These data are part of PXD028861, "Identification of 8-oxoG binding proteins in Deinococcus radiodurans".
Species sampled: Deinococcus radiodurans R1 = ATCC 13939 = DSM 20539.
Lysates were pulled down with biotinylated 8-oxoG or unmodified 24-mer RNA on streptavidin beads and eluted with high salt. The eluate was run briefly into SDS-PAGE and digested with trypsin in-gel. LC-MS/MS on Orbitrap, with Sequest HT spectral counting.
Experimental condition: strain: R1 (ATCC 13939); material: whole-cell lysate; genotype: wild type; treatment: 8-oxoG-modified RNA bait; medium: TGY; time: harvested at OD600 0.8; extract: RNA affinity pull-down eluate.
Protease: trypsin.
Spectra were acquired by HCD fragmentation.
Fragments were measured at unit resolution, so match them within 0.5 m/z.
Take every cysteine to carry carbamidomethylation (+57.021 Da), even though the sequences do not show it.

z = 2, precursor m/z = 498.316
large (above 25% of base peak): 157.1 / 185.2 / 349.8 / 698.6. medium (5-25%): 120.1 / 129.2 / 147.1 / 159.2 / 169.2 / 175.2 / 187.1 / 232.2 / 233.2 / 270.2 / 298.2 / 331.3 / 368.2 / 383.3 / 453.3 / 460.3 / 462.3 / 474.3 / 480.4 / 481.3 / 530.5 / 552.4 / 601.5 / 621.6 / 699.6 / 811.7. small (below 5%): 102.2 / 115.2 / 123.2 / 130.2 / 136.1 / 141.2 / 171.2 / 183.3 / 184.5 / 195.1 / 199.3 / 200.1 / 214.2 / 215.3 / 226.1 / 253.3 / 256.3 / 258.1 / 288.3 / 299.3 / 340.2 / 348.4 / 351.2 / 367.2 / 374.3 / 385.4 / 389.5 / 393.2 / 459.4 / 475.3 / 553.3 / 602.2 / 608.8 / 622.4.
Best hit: ALLPAAQIAK
Conf.: almost certain
Modified residues: none; Elemental formula: C46H82N12O12; Bond coverage: 7 of 9; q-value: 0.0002; Species: Deinococcus radiodurans; Observed mass: 994.617 Da; Order not fixed by the main ion series: A1-L2, I8-A9
Peak labels: y1 (147.1) | y3 (331.3) | y4 (459.4) | y5 (530.5) | y6 (601.5) | y7 (698.6) | y7^2+ (349.8) | y8 (811.7) | b2 (185.2) | b3 (298.2) | y1-18 (129.2) | a2 (157.1) | a3 (270.2) | y7 13C (699.6)